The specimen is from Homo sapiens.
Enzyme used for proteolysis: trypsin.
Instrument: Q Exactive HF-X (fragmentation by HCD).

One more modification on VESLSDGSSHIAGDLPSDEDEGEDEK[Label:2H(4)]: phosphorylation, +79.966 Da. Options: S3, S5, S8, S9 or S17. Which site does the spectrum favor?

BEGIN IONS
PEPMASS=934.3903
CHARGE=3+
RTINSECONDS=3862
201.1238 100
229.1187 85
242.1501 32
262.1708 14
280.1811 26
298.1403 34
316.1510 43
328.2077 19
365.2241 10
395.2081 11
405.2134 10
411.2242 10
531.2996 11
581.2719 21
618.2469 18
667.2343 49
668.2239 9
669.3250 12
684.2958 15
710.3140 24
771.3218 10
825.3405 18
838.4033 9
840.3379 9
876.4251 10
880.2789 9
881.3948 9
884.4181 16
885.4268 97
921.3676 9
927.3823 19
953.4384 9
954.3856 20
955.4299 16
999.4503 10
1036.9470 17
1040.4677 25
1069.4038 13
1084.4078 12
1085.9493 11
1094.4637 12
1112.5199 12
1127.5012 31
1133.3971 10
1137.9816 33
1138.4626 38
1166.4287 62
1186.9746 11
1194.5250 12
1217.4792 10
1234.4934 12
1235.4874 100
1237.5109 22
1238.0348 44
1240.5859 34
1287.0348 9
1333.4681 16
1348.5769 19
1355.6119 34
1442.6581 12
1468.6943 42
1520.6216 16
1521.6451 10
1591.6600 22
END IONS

Placement on S17 fits y11^2+ at 667.2343, b13 at 1240.5859 and b15 at 1468.6943; placement on S9 does not. Take y11^2+ at 667.2343, b13 at 1240.5859 and b15 at 1468.6943: this evidence fits S17 and not S8. Placement on S17 fits y11^2+ at 667.2343, b13 at 1240.5859 and b15 at 1468.6943; placement on S5 does not. The site is S17, that is, VESLSDGSSHIAGDLPS[Phospho]DEDEGEDEK[Label:2H(4)].

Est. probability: 0.99
Annotation: y11-H3PO4 = 1235.4874, a2 = 201.1238, b2 = 229.1187, y11^2+ = 667.2343, y24-H3PO4^2+ = 1238.0348, b3 = 316.1510, b15 = 1468.6943, b13 = 1240.5859, b14 = 1355.6119, b3-H2O = 298.1403, y22-H3PO4^2+ = 1137.9816, int. IAG = 242.1501, y2 = 280.1811, y6 = 710.3140, y15-H3PO4 = 1591.6600, y5 = 581.2719, y8 = 954.3856, y12-H3PO4 = 1348.5769, y7 = 825.3405, y11-H3PO4^2+ = 618.2469, y20-H3PO4^2+ = 1036.9470, y14-H3PO4 = 1520.6216, y11 = 1333.4681, y2-H2O = 262.1708, y9 = 1069.4038, y23-H3PO4^2+ = 1194.5250, b11 = 1112.5199, y21-H3PO4^2+ = 1094.4637, y23-H2O^2+ = 1234.4934, y22^2+ = 1186.9746, y3 = 395.2081, y20^2+ = 1085.9493, b4-H2O = 411.2242, b10 = 999.4503, y24^2+ = 1287.0348